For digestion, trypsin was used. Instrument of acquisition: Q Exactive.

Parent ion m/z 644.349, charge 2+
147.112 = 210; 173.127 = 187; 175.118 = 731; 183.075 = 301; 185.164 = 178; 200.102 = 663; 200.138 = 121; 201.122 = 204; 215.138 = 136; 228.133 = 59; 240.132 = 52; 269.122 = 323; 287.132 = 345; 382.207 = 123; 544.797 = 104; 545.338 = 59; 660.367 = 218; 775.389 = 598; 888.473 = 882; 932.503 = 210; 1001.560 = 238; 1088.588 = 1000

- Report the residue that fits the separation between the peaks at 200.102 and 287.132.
  Spacing 87.030 -> serine (S), residue mass 87.032.

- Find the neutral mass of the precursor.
  1286.683 Da. Working: subtract the proton mass 1.00728 from the m/z, then multiply by 2.

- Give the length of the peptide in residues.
  Residue count: 11.

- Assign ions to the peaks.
  175.118 y_1; 545.338 y_4; 660.367 y_5; 775.389 y_6; 888.473 y_7; 1001.560 y_8; 1088.588 y_9; 544.797 y_9²⁺; 200.102 b_2; 287.132 b_3; 183.075 b_2-NH3; 269.122 b_3-H2O; 382.207 b_4-H2O; 173.127 int. SI-CO; 201.122 int. SI

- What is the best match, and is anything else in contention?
  1. AQSIIDDELKR | 0.99

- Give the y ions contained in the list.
  y1, y4, y5, y6, y7, y8 and y9.

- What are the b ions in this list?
  b2 and b3.